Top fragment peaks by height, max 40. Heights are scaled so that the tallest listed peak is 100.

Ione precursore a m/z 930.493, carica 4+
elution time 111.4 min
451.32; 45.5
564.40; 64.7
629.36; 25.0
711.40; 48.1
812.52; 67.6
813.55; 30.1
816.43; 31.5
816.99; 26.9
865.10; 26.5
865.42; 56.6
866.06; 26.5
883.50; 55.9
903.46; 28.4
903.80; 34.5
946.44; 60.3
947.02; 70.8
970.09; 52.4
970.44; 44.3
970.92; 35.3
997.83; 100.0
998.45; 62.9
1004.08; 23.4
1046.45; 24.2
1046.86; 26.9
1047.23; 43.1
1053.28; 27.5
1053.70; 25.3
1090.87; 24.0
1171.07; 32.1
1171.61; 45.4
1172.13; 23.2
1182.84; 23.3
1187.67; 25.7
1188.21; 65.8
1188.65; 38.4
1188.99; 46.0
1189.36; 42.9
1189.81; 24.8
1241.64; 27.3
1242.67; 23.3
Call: (+304.21)-PNLPPLVRPEVDVMC(+57.02)TAFHDNEATFLK(+304.21) [99%]
Mods: a TMTpro tag on the N-terminus, carbamidomethylation on C15 and a TMTpro tag on K27
Intensity explained: 43%
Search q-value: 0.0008
Specificity: one end was not made by the enzyme
Residues the ladder does not order: P1-L3, P4-D12, M14-F18
Ion assignments:
| m/z | ion |
|---|---|
| 451.32 | y1 |
| 564.40 | y2 |
| 629.36 | b3 |
| 711.40 | y3 |
| 812.52 | y4 |
| 813.55 | y4 M+1 |
| 816.43 | b12 2+ |
| 865.10 | b20 3+ |
| 866.06 | b13 2+ |
| 883.50 | y5 |
| 903.46 | b21 3+ |
| 946.44 | b22 3+ |
| 970.09 | b23 3+ |
| 1053.28 | b16-H2O 2+ |
| 1171.61 | b18 2+ |
| 1241.64 | y8 |
| 1242.67 | y8 M+1 |

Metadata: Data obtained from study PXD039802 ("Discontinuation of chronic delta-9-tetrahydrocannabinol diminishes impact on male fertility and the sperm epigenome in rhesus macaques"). The specimen is from Macaca mulatta. The sample: run type: fraction series; material: seminal fluid; mixed conditions: pre-THC, moderate THC, heavy THC and post-discontinuation samples plus pooled reference. The protease used was trypsin. Run on Orbitrap Fusion. Fragment tolerance: 0.5 m/z.